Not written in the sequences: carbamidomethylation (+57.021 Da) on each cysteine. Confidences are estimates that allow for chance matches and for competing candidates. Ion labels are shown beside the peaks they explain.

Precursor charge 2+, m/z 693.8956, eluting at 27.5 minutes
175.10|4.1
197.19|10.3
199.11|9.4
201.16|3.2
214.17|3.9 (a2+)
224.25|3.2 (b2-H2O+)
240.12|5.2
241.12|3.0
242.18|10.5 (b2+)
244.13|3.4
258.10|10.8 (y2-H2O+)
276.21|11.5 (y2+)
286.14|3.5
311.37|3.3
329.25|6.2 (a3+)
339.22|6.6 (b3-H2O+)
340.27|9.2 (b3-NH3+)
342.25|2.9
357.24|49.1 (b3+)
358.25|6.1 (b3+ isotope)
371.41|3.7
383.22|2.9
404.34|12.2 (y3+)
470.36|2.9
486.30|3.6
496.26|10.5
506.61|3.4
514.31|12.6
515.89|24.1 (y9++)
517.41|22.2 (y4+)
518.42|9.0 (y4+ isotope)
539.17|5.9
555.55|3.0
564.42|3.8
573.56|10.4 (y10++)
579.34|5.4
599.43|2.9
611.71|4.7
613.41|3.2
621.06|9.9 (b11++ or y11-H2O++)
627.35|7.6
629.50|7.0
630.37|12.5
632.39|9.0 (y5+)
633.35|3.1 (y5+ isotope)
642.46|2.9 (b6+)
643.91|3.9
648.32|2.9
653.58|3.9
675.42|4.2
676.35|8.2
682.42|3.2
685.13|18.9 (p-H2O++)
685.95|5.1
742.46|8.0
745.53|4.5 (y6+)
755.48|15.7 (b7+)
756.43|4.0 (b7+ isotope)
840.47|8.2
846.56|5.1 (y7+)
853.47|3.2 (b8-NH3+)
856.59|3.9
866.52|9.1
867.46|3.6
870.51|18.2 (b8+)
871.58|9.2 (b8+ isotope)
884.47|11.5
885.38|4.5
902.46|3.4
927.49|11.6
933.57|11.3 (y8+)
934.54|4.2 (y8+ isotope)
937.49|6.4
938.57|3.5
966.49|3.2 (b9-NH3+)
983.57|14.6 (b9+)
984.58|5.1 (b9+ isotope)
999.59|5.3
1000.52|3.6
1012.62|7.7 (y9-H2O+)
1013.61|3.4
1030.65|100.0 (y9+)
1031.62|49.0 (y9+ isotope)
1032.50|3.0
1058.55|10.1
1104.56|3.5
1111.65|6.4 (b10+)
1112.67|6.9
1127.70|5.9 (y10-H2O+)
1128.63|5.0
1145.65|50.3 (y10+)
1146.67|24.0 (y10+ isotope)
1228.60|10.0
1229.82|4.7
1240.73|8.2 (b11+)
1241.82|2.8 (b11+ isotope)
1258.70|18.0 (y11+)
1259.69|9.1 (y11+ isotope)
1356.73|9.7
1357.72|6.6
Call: KIDPSTLDLKEK
Chance of being right: 99%
Modified residues: none
Theoretical neutral mass: 1385.7766 Da
Intensity explained: 66%
Bonds covered: 11 of 11
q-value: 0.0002
Measured neutral mass: 1385.777 Da
Residues the ladder does not order: none

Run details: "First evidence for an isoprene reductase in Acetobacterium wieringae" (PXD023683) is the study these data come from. Recorded for this sample: organism: enrichment culture (Acetobacterium wieringae and Comamonas sp.); material: cells; medium: H2/bicarbonate minimal medium; treatment: isoprene; time: 10 days. Enzyme: trypsin. Run on Orbitrap Fusion Lumos, fragmented with HCD. The fragment scans are low resolution (about ±0.5 m/z).